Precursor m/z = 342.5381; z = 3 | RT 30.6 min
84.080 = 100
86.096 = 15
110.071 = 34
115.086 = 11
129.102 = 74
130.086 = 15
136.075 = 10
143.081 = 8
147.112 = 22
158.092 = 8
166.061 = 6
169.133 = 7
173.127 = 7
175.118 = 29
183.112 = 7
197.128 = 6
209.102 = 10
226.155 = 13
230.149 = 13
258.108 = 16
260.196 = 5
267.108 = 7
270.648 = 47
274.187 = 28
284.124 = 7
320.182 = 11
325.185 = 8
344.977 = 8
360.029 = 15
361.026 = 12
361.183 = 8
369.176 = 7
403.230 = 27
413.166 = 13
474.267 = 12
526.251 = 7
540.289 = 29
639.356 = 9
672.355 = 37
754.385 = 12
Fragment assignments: y1 +K at 147.112, y2 +L at 260.196, y6 at 672.355, b2 +KP at 226.155, y1-H2O at 129.102, y1-NH3 at 130.086, K-NH3 immonium at 84.080, L/I immonium at 86.096
Best candidate: KPKPGEELK
Confidence: 90%
Chemical formula: C46H80N12O14; Calculated monoisotopic mass: 1024.5917 Da; Matched intensity: 39%; Measured neutral mass: 1024.592 Da

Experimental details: Proteolysis: trypsin. Acquired with HCD fragmentation.